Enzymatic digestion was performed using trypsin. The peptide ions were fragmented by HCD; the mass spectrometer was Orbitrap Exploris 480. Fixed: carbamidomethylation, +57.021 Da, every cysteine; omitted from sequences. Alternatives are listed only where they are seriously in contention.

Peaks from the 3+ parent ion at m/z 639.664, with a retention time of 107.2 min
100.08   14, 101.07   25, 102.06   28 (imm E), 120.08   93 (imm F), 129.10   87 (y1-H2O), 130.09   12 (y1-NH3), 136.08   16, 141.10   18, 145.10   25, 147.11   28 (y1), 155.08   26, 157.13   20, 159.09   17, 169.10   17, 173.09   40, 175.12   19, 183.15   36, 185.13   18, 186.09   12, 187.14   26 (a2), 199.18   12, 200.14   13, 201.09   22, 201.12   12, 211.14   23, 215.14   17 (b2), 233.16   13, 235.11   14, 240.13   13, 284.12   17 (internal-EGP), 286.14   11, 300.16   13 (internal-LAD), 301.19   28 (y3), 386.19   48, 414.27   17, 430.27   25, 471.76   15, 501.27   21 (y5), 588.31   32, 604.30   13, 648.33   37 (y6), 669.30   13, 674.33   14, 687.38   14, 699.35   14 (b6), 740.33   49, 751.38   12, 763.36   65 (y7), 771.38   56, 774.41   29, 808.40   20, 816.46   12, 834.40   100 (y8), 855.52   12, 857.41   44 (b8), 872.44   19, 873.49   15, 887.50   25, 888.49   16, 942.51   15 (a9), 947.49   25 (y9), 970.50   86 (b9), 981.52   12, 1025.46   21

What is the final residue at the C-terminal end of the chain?
Lysine, symbol K.

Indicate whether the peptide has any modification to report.
No, there is none to report.

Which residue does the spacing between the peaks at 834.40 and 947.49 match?
The distance between the peaks is 113.09, which fits the residue mass of leucine or isoleucine (L/I), 113.08.

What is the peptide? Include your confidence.
LTEAHFTGLLADFAEGPK (0.99)

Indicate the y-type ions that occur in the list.
y1, y3, y5, y6, y7, y8 and y9.

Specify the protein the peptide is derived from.
Haloacid dehydrogenase hydrolase (RL0873, Q1MKY5, Rhizobium johnstonii), residues 26 to 43 (shared; other genes: 8).